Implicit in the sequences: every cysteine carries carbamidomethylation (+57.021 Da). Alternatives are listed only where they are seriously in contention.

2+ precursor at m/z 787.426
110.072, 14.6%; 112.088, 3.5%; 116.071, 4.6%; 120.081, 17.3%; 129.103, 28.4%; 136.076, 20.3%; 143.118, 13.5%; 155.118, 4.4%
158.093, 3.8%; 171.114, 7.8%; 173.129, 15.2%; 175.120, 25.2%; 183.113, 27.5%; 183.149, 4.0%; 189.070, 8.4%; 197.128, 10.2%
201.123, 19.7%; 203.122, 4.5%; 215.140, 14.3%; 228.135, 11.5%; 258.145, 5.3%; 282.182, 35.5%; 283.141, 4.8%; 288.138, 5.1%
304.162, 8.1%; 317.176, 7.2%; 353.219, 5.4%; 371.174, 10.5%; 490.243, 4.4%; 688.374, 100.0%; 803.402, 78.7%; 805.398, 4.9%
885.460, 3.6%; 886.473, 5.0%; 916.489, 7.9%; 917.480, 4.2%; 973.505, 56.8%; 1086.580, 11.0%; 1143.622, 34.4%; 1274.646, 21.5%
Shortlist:
#1 VTVMGLGLN[+0.9840]GGGLASAR - 0.99
Calculated mass: 1572.8294 Da
Explained intensity: 73%
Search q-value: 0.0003
Neutral mass: 1572.837 Da
Stretches of unproven order: V1-T2, G10-A16
What each peak is: 112.088: imm(R-NH3); 143.118: internal GL-CO; 158.093: y(1)-NH3; 171.114: internal GL; 173.129: a(2); 175.120: y(1); 183.113: b(2)-H2O; 189.070: internal MG; 201.123: b(2); 228.135: internal GLG; 282.182: b(3)-H2O; 288.138: internal VMG; 688.374: y(8); 803.402: y(9); 886.473: b(9); 916.489: y(10); 973.505: y(11); 1086.580: y(12); 1143.622: y(13); 1274.646: y(14)

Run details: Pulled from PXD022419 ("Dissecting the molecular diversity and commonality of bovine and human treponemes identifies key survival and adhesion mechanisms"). For digestion, trypsin was used. Spectra from Q Exactive.